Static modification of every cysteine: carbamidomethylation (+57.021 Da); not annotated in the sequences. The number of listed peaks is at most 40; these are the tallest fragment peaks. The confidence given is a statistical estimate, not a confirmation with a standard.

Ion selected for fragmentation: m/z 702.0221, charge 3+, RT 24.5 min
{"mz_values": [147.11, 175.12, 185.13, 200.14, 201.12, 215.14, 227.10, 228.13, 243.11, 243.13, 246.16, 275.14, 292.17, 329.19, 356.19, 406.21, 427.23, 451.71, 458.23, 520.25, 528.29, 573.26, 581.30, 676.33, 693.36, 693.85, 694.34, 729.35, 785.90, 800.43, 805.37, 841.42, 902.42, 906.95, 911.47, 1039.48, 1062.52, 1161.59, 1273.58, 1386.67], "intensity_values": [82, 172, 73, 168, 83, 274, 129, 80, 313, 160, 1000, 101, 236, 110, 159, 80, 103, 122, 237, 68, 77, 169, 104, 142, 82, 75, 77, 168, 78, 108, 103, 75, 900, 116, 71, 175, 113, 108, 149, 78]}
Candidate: YKNQLALSFHPEVSEDAR, 99%
Theoretical neutral mass: 2103.0385 Da
Precursor mass error: +2.8 ppm
Intensity explained: 69%
From protein: Pyridoxal 5'-phosphate synthase subunit PdxT (pdxT, C7GBJ8)
Protein positions: 203-220
Protein's organism: Roseburia intestinalis
Measured neutral mass: 2103.044 Da
Fragment ions:
175.12 y1
185.13 int. LA
201.12 int. LS
227.10 int. PE
243.11 int. NQ
246.16 y2
275.14 b2-NH3
292.17 b2
356.19 int. NQL
406.21 b3
427.23 int. NQLA
451.71 y8++
520.25 y9++
676.33 y6
729.35 y13++
785.90 y14++
805.37 y7
841.42 y15-NH3++
902.42 y8
906.95 y16++
1039.48 y9
1273.58 y11
1386.67 y12

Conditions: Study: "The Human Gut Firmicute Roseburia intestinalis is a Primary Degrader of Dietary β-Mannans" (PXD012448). Origin (species): Roseburia intestinalis L1-82. Experimental condition: strain: L1-82; genome: PRJNA30005; medium: YCFA with 0.5% glucose; time: mid-exponential phase. The protease here was trypsin. Fragmentation by HCD; spectra measured on Q Exactive.